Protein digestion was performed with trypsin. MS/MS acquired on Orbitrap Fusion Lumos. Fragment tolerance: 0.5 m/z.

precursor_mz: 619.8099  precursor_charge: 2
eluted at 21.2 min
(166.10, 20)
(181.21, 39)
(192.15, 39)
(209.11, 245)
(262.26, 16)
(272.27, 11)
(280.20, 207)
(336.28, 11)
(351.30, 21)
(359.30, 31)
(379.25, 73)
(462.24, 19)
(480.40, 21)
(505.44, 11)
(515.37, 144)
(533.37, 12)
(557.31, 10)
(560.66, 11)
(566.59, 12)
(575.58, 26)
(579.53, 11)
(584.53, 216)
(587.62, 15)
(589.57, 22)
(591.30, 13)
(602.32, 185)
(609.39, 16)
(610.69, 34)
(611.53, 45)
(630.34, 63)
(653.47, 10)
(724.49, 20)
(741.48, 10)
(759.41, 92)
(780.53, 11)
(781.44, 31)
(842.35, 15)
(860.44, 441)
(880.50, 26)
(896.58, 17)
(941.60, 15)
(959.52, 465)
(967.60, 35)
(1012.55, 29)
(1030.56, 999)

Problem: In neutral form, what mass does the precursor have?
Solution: Computed: 1237.605 Da. Method: (m/z − 1.00728) × 2.

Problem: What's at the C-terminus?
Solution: Residue: arginine (R).

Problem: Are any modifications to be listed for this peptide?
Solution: No reportable modification.

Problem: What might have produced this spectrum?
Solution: AHAVTEDGVSPR, 0.99

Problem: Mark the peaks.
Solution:
  181.21 a2
  192.15 b2-NH3
  209.11 b2
  272.27 y2
  280.20 b3
  351.30 a4
  359.30 y3
  379.25 b4
  515.37 y5
  584.53 y11(2+)
  591.30 b6-H2O
  609.39 b6
  630.34 y6
  724.49 b7
  759.41 y7
  781.44 b8
  860.44 y8
  880.50 b9
  959.52 y9
  967.60 b10
  1012.55 y10-H2O
  1030.56 y10

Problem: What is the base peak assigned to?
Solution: The peak at m/z 1030.56 is the ion y10, which here means the last 10 residues (AVTEDGVSPR), charge 1+.

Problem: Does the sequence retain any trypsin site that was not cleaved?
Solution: Missed sites: 0.